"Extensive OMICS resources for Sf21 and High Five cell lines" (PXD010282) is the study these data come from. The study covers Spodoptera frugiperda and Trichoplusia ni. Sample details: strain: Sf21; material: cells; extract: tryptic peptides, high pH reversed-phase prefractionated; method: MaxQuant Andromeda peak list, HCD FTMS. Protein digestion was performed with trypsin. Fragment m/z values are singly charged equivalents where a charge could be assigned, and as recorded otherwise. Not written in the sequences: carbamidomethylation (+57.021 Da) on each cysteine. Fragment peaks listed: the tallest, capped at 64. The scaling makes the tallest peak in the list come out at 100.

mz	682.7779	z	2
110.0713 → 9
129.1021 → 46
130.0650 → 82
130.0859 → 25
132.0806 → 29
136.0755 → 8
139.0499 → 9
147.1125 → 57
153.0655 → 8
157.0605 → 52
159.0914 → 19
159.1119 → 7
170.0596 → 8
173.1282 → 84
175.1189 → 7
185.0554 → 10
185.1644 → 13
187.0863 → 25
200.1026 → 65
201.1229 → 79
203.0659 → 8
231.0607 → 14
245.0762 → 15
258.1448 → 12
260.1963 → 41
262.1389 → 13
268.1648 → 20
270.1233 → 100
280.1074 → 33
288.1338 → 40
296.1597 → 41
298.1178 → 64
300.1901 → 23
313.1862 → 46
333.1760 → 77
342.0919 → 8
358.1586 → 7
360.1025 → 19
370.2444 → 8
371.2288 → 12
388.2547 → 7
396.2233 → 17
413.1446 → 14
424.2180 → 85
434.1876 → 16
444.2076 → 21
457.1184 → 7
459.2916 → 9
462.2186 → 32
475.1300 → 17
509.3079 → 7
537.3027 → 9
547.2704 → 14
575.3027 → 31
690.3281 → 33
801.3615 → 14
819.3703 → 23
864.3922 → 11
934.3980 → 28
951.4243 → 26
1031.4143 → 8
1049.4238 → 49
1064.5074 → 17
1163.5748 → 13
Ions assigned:
129.1021	y1-H2O
130.0859	y1-NH3
147.1125	y1
159.0914	immonium W
258.1448	y2-H2O
288.1338	a2
298.1178	b2-H2O
333.1760	y3
342.0919	internal DDE-H2O
358.1586	internal EDL
360.1025	internal DDE
413.1446	b3-H2O
444.2076	y4-H2O
462.2186	y4
475.1300	internal DDED
575.3027	y5
690.3281	y6
801.3615	y7-H2O
819.3703	y7
934.3980	y8
1031.4143	y9-H2O
1049.4238	y9
Peptide: EWDDEDLEGEK
Confidence: 99%
Close rivals: none found
Modifications: none | Elemental formula: C57H81N13O26 | Theoretical neutral mass: 1363.5416 Da | Mass error: -0.2 ppm | Intensity explained: 37% | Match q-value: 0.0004 | Precursor neutral mass: 1363.541 Da | Stretches of unproven order: E1-W2, G9-E10